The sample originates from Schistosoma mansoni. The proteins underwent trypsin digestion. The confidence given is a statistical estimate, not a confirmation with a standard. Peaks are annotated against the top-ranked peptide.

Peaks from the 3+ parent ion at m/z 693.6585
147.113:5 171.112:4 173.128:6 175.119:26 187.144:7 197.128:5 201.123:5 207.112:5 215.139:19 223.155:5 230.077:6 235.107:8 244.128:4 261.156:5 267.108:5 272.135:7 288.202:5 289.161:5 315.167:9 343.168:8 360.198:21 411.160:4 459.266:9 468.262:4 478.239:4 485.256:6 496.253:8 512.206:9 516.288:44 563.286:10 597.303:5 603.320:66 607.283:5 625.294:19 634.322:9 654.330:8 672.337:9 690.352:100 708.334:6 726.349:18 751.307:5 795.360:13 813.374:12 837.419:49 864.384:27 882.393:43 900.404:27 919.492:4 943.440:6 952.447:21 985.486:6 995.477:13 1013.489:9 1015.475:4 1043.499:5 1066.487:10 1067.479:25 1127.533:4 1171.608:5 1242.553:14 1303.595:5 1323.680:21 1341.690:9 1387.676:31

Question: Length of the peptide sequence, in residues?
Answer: The peptide has 20 residues.

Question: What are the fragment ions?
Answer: int. VA 171.112 | int. SI-CO 173.128 | y_1 175.119 | a_2 187.144 | b_2-H2O 197.128 | int. SI 201.123 | int. FS-CO 207.112 | b_2 215.139 | int. ND 230.077 | int. FS 235.107 | int. SGV 244.128 | int. HE 267.108 | y_2-NH3 272.135 | y_2 289.161 | int. SIN 315.167 | y_3-NH3 343.168 | y_3 360.198 | int. GSHE 411.160 | y_4 459.266 | b_5-H2O 478.239 | b_5 496.253 | y_5 516.288 | a_6 597.303 | y_6 603.320 | b_6-H2O 607.283 | b_6 625.294 | y_7-H2O 672.337 | y_7 690.352 | b_7-H2O 708.334 | b_8-H2O 795.360 | b_8 813.374 | y_8 837.419 | b_9-H2O 882.393 | b_9 900.404 | y_9 952.447 | b_10-H2O 995.477 | b_10 1013.489 | y_10 1066.487 | b_11 1127.533 | b_12 1242.553

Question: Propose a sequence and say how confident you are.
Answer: LTGSHETSSINDFSSGVANR
Assignment confidence: 90%

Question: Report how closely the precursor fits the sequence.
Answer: Error in ppm: -6.2 (calculated m/z 693.6628).